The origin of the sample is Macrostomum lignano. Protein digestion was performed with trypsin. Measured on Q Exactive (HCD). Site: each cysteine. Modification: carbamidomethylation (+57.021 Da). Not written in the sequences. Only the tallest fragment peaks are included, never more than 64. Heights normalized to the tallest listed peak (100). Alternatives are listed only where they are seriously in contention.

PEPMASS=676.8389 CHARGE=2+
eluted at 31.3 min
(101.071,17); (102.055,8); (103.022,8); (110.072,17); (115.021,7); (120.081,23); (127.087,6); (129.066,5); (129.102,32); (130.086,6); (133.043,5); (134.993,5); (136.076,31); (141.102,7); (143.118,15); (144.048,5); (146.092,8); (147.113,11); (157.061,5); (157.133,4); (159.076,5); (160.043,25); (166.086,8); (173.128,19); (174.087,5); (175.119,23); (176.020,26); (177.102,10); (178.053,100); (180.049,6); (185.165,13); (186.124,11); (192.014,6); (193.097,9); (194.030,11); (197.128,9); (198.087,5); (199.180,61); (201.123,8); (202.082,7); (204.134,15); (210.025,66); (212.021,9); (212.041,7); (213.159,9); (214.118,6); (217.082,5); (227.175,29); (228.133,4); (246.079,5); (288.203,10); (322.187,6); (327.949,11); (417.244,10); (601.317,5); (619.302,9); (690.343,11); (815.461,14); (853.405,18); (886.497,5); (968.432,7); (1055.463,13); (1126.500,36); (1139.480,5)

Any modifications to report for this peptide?
No reportable modification.

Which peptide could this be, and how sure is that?
  LIASDYASDEIR 0.99

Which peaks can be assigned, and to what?
imm(E): 102.055
imm(Y): 136.076
y(1): 175.119
a(2): 199.180
b(2): 227.175
y(2): 288.203
y(3): 417.244
y(5): 619.302
y(6): 690.343
y(7): 853.405
y(8): 968.432
y(9): 1055.463
y(10): 1126.500

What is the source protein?
VWFA domain-containing protein (A0A1I8G8D6), residues 3607 to 3618 (not unique: other genes encoding it, 3).

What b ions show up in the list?
b2.